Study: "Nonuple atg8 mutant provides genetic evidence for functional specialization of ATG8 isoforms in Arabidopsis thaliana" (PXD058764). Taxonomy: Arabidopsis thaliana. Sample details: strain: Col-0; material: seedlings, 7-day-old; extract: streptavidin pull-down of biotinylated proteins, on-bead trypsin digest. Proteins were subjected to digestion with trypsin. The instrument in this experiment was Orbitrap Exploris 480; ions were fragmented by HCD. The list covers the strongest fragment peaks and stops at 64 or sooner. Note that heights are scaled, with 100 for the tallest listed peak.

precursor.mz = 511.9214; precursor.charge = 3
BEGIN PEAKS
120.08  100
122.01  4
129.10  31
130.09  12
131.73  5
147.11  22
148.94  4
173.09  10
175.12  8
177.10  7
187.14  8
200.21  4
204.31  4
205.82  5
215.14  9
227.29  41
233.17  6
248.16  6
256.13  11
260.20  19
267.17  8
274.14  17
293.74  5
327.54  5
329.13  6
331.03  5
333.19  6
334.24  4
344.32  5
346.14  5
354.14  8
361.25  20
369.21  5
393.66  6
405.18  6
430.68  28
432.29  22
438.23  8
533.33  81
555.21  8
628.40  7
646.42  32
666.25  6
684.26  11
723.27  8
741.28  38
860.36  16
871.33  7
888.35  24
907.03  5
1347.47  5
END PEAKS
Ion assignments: [(120.08, "imm F"), (129.10, "y(1)-H2O"), (130.09, "y(1)-NH3"), (147.11, "y(1)"), (173.09, "internal TA"), (187.14, "internal LT-CO"), (215.14, "internal LT"), (256.13, "internal TAT-H2O"), (260.20, "y(2)"), (267.17, "y(5)²⁺"), (274.14, "internal TAT"), (354.14, "internal THD"), (361.25, "y(3)"), (432.29, "y(4)"), (533.33, "y(5)"), (555.21, "b(5)"), (628.40, "y(6)-H2O"), (646.42, "y(6)"), (666.25, "b(6)-H2O"), (684.26, "b(6)"), (723.27, "b(7)-H2O"), (741.28, "b(7)"), (860.36, "a(8)"), (871.33, "b(8)-NH3"), (888.35, "b(8)")]
Best hit: SNTHDEGFLTATLK (confident)
Modifications: none
Elemental formula: C66H104N18O24
Error: -3.1 ppm
Cleavages seen: 9 of 13
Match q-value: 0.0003